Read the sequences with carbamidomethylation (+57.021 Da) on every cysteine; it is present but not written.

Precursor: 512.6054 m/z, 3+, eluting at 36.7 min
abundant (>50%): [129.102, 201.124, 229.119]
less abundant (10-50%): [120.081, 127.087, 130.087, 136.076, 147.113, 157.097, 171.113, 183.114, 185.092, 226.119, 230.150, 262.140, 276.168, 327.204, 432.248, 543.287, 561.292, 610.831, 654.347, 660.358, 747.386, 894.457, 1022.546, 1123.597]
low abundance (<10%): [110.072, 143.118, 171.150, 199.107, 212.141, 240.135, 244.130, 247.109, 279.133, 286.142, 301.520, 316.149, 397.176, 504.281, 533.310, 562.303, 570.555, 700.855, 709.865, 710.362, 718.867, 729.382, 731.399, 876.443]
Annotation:
ion	m/z
F immonium	120.081
y1-H2O	129.102
y1-NH3	130.087
GI-CO internal	143.118
y1	147.113
SP-CO internal	157.097
GI internal	171.113
SP internal	185.092
PT internal	199.107
a2	201.124
TK-H2O internal	212.141
b2	229.119
TK internal	230.150
y2-H2O	244.130
y2	262.140
SPT internal	286.142
b3	316.149
PTK internal	327.204
y4	432.248
y5	561.292
y10++	562.303
y11++	610.831
y12++	654.347
y6	660.358
y13-H2O++	709.865
y13-NH3++	710.362
y13++	718.867
y7-H2O	729.382
y7	747.386
b8	876.443
y8	894.457
y9	1022.546
y10	1123.597
Top hit: VESPTKFSVEGIDK [high]
Modifications: none | Elemental formula: C68H110N16O24 | Calculated mass: 1534.7879 Da | Intensity explained: 84% | Bonds covered: 12 of 13 | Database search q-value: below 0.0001 | Taxon: Streptomyces peucetius | Observed mass: 1534.794 Da | Residues the ladder does not order: G11-I12

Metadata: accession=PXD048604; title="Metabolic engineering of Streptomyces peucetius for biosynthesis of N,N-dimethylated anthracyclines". Organism: Streptomyces peucetius subsp. caesius. Digestion of the proteins employed trypsin. Acquisition: HCD on Q Exactive HF.